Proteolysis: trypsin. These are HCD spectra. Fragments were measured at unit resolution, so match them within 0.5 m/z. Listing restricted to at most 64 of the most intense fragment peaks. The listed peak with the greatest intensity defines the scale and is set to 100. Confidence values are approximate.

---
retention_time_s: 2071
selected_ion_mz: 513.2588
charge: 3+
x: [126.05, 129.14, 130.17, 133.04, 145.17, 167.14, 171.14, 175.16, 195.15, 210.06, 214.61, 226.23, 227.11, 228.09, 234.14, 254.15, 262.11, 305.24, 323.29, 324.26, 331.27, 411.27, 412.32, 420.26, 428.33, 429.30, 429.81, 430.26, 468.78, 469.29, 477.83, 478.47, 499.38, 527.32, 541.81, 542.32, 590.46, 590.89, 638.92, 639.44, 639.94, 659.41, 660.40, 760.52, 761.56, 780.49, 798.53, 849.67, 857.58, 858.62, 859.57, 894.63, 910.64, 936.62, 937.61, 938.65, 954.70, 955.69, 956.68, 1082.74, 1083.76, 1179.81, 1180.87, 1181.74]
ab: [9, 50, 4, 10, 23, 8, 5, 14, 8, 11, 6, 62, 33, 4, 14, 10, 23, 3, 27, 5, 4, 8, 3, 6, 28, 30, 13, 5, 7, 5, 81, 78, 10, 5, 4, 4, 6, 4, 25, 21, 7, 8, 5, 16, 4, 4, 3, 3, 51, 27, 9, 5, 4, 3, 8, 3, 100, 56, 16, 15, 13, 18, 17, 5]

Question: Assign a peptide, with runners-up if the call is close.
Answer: TC[Carbamidomethyl]PPKPPTC[Carbamidomethyl]APGVR (0.99)

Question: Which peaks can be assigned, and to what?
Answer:
mz,ion
175.16,y1
428.33,y4
499.38,y5
659.41,y6
760.52,y7
857.58,y8
429.30,y8^2
954.70,y9
477.83,y9^2
1082.74,y10
541.81,y10^2
1179.81,y11
590.46,y11^2
638.92,y12^2
262.11,b2
411.27,y4-NH3
936.62,y9-H2O
937.61,y9-NH3
234.14,a2
761.56,y7 13C
858.62,y8 13C
938.65,y9-NH3 13C
955.69,y9 13C
1083.76,y10 13C
1180.87,y11 13C

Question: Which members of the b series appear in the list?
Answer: b2.